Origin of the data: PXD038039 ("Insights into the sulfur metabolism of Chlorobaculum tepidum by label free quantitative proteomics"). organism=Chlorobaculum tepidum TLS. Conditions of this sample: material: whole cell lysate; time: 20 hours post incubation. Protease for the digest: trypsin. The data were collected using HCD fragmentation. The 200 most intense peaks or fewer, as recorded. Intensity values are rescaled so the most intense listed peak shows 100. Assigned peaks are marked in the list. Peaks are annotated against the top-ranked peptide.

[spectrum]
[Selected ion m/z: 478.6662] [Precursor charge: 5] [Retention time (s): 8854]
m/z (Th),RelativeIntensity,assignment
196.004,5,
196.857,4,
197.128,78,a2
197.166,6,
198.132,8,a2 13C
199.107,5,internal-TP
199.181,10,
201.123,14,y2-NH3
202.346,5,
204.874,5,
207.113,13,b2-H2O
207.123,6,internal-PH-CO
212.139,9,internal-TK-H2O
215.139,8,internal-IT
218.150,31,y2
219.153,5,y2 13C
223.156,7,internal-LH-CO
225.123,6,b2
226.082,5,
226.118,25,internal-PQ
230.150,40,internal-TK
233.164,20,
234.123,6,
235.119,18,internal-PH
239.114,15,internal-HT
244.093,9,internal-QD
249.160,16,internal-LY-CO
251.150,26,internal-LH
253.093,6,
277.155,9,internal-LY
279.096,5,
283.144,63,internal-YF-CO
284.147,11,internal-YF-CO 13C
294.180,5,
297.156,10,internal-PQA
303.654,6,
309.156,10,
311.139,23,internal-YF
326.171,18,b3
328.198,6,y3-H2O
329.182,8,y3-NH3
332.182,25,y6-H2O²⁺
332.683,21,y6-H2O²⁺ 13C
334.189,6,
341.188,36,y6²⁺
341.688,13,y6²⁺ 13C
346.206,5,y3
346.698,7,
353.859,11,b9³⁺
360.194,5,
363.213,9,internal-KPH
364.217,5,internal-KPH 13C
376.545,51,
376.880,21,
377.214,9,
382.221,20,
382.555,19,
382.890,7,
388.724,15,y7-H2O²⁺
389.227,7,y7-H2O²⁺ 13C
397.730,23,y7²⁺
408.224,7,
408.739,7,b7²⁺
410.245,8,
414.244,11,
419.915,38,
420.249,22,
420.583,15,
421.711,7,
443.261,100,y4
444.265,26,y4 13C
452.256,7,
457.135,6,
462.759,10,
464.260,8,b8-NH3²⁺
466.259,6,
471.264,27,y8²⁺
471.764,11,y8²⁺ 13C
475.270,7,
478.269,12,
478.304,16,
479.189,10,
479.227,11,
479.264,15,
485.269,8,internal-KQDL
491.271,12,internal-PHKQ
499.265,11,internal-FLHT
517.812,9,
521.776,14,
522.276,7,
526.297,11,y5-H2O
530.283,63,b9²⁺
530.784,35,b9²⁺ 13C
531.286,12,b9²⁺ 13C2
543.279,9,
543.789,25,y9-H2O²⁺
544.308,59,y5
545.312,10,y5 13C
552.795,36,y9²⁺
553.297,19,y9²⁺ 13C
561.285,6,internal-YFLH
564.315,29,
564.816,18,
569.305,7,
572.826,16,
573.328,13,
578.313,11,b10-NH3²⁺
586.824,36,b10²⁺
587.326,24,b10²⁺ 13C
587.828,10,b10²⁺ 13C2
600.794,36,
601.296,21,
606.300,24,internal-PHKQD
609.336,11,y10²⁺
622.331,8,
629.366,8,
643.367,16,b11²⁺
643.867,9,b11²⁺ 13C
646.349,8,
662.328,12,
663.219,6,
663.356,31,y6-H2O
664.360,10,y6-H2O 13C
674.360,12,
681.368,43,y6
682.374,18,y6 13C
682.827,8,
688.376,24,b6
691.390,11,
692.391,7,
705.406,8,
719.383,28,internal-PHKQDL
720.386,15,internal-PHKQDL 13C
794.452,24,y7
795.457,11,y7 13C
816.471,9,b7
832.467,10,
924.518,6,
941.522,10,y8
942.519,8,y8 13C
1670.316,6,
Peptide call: [Glu->pyro-Glu]-EITKPHKQDLLYFLHTPQAK - 0.75; else something unlisted - 0.25
Measured neutral mass: 2388.295 Da